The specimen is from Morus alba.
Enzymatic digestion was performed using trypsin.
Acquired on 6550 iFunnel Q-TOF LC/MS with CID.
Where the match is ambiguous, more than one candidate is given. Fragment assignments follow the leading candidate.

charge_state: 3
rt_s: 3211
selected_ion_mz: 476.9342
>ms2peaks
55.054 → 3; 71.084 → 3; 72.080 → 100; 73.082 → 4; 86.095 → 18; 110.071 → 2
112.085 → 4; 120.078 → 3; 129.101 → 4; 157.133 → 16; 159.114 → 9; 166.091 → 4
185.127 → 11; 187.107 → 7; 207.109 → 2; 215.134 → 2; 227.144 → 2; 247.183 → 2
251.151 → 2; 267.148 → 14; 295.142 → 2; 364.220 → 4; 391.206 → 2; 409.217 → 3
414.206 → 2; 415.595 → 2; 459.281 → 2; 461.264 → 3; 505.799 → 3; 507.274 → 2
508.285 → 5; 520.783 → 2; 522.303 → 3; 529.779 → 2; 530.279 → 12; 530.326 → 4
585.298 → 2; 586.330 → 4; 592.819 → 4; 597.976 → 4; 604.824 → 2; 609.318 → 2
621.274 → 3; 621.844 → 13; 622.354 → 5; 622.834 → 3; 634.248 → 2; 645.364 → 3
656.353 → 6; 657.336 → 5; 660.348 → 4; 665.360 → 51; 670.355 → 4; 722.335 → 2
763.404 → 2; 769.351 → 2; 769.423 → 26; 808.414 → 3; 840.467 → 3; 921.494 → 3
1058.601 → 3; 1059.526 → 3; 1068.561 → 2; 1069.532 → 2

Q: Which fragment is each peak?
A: y5 at 530.326; y6 at 645.364; y7 at 808.414; y8 at 921.494; y8(2+) at 461.264; y9(2+) at 529.779; y10(2+) at 586.330; y11(2+) at 621.844; y12(2+) at 665.360; b2 at 187.107; b5 at 508.285; y1-18 at 129.101; y9-18(2+) at 520.783; y12-18(2+) at 656.353; a2 at 159.114; internal-AL-28 at 157.133; internal-AL at 185.127; internal-LH at 251.151; internal-SALH at 409.217; Imm-V at 72.080; Imm-L/I at 86.095; Imm-H at 110.071; Imm-V 13C at 73.082

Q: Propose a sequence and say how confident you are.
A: VSALHLYDVANVK
Reliability: near certain, 99%

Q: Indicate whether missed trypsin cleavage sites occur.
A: There are none.

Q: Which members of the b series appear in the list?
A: b2 and b5.